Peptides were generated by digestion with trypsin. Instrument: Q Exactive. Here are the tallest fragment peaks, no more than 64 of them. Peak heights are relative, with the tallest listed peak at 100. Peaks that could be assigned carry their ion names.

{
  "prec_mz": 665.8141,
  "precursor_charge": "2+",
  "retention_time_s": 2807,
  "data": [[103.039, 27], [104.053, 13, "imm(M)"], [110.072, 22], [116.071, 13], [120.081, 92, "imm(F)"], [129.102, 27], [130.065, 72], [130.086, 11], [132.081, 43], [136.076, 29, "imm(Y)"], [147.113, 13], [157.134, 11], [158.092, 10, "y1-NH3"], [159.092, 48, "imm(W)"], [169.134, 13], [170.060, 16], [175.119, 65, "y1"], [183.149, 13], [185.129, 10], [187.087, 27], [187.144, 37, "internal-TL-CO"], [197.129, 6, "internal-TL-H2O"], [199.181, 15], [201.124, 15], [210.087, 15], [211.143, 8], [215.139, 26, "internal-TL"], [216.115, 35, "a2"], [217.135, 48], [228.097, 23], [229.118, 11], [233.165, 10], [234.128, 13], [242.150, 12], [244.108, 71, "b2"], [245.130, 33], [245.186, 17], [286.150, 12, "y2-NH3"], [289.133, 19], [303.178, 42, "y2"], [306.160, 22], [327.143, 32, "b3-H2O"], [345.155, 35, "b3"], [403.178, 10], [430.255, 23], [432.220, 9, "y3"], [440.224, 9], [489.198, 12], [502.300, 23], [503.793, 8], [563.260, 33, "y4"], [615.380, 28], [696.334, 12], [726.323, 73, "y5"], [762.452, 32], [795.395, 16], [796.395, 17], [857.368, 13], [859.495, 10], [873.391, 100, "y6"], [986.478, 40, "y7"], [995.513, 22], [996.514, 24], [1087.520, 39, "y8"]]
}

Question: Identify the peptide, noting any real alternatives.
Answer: GWTLFYMEQR
ID confidence: 99%